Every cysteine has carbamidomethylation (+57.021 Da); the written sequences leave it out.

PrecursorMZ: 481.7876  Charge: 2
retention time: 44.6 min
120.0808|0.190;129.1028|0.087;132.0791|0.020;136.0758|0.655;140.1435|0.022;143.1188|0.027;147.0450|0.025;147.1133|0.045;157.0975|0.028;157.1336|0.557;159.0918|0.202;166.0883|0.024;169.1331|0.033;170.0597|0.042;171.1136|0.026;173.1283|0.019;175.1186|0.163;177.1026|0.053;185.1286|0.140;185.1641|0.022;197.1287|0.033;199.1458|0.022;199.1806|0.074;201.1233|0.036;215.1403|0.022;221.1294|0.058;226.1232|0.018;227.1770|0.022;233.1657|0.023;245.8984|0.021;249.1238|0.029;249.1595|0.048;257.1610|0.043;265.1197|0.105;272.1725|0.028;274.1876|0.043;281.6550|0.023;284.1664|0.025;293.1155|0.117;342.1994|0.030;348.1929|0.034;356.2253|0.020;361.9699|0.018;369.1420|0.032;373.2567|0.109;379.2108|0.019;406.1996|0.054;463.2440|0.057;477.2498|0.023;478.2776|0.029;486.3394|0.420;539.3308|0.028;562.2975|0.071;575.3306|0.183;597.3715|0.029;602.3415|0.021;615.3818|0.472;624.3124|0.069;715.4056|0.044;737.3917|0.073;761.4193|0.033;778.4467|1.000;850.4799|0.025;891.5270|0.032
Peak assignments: 175.1186 y1, 274.1876 y2, 373.2567 y3, 486.3394 y4, 615.3818 y5, 778.4467 y6, 891.5270 y7, 185.1286 b2, 348.1929 b3, 257.1610 y2-NH3, 356.2253 y3-NH3, 597.3715 y5-H2O, 761.4193 y6-NH3, 157.1336 a2, 199.1458 VV internal, 265.1197 YE-CO internal, 293.1155 YE internal, 406.1996 LYE internal, 136.0758 imm(Y)
Rank 1: ALYELVVR (confident, 99%)
PTMs: none
Molecular formula: C45H75N11O12
Mass error: +1.0 ppm
Intensity explained: 66%
Cleavages seen: 7 of 7
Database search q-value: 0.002
Order taken from the database: none

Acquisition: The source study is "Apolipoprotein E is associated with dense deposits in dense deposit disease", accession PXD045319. Origin (species): Homo sapiens. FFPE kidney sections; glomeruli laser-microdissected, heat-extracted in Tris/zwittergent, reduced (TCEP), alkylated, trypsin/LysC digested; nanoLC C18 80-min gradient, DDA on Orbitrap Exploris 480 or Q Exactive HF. Sample conditions: material: laser-microdissected glomeruli (FFPE kidney biopsy). The digestion used trypsin.